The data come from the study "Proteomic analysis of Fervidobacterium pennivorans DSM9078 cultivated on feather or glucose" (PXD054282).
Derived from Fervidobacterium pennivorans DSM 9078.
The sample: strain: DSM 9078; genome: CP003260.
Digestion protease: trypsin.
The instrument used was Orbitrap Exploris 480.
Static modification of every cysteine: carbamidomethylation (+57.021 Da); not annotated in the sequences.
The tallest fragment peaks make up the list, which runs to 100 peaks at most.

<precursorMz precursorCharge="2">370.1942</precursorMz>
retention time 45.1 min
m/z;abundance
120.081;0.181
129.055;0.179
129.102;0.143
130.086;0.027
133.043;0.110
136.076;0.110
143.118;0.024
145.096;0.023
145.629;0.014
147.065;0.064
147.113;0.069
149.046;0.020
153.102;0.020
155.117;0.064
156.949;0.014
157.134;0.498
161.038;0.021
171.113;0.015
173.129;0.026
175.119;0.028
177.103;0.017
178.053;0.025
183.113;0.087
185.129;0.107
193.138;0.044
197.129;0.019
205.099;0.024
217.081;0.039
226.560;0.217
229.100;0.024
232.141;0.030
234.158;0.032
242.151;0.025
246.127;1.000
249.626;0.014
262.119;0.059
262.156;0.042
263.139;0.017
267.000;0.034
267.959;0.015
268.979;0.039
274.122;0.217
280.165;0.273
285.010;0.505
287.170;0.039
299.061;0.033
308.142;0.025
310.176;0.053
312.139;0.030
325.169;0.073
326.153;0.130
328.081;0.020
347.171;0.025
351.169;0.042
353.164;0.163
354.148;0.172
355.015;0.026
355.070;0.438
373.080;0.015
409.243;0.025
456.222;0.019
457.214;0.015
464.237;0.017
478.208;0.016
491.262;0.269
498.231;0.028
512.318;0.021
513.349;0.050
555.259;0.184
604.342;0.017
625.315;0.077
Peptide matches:
#1 ALGFGM[+15.9949]K, probable, 95%
Chemical formula: C33H54N8O9S
Theoretical neutral mass: 738.3734 Da
Error: +0.5 ppm
Explained intensity: 25%
Cleavages seen: 4 of 6
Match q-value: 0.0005
Organism: Fervidobacterium pennivorans
Precursor neutral mass: 738.374 Da
Identified fragments: 157.134 is a2, 491.262 is y5-CH4SO, 555.259 is y5, 120.081 is imm. F, 129.102 is y1-H2O, 185.129 is b2, 147.113 is y1, 351.169 is y3, 287.170 is y3-CH4SO, 498.231 is y4, 130.086 is y1-NH3, 242.151 is b3, 604.342 is y6-CH4SO, 249.626 is y4^2+